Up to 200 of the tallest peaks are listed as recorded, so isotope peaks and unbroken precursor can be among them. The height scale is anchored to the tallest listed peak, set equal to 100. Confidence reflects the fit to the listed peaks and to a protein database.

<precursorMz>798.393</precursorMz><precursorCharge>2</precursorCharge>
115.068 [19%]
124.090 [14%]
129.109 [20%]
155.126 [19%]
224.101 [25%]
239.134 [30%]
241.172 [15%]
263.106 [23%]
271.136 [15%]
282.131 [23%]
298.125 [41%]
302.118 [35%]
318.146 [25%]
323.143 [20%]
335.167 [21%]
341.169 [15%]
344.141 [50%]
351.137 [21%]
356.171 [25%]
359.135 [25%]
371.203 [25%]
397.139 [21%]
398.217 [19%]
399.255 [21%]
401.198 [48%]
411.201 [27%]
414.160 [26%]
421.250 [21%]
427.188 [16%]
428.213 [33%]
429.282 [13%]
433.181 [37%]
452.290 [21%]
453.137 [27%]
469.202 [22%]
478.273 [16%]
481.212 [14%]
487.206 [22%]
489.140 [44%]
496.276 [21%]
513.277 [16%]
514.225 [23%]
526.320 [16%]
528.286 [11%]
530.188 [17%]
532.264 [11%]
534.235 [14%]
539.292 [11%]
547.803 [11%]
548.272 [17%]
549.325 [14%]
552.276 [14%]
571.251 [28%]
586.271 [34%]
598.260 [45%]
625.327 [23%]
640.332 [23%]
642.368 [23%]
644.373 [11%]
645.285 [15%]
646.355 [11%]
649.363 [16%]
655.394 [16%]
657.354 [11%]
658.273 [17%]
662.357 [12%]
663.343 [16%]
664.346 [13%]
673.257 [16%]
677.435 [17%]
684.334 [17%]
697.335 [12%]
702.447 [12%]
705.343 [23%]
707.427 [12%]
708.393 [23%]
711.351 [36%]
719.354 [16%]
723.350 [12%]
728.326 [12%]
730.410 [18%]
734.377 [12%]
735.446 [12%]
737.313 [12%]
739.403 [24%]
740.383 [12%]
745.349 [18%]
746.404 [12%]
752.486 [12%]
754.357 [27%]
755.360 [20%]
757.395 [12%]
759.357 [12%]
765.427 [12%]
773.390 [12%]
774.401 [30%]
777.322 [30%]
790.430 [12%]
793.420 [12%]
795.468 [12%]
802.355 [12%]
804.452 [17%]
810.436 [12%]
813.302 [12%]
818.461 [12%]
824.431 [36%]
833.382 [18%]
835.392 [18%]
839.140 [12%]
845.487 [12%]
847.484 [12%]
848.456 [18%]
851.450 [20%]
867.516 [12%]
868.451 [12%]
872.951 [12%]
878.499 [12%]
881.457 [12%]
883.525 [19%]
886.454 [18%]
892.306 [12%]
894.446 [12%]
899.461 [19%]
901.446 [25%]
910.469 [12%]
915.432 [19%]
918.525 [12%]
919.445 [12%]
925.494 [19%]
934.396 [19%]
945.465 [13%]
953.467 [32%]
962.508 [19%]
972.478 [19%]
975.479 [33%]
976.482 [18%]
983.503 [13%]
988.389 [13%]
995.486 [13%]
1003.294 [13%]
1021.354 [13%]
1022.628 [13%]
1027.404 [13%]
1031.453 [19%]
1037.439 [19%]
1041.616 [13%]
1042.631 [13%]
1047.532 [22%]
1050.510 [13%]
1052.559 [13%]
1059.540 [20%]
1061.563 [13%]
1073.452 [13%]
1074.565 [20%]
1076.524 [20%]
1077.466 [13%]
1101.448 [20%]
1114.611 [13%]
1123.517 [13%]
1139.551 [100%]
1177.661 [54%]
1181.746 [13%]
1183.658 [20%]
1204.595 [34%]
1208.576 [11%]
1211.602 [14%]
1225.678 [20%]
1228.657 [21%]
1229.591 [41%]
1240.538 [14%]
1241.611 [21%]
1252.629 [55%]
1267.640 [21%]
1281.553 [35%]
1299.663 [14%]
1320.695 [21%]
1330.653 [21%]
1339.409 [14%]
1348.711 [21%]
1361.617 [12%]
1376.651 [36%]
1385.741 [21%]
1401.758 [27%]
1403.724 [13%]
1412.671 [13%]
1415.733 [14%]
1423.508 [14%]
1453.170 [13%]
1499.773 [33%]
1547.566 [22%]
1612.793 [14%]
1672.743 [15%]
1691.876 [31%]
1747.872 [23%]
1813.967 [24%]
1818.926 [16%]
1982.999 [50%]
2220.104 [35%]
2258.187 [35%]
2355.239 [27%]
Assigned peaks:
  598.260 y5
  711.351 y6
  356.171 y6(2+)
  824.431 y7
  953.467 y8
  1139.551 y9
  1252.629 y10
  344.141 b3
  625.327 b10(2+)
  1320.695 b11
  754.357 b6-H2O
  755.360 b6-H2O isotope
Peptide matches:
1. EDVIWELLNHAQE | very high
Modified residues: none
Formula: C71H106N18O24
Calculated monoisotopic mass: 1594.7627 Da
Share of listed intensity explained: 12%
Bond coverage: 8 of 12
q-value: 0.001
Source protein: Serotransferrin (TF, Q29443)
Organism: Bos taurus
Observed mass: 1594.771 Da
Stretches of unproven order: E1-V3, N9-H10, Q12-E13

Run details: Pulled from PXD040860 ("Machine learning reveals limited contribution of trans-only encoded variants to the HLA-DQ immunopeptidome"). Source species: Homo sapiens. Recorded for this sample: run type: fraction series; strain: IHW09013; material: HLA-homozygous B lymphoblastoid cells; medium: RPMI with 15% fetal bovine serum and sodium pyruvate; extract: HLA-DQ-bound peptides (SPVL3 antibody affinity eluate); fraction: RP-HPLC fraction 26. Which protease was used? None; the peptides were measured undigested. These spectra were measured on TripleTOF 5600.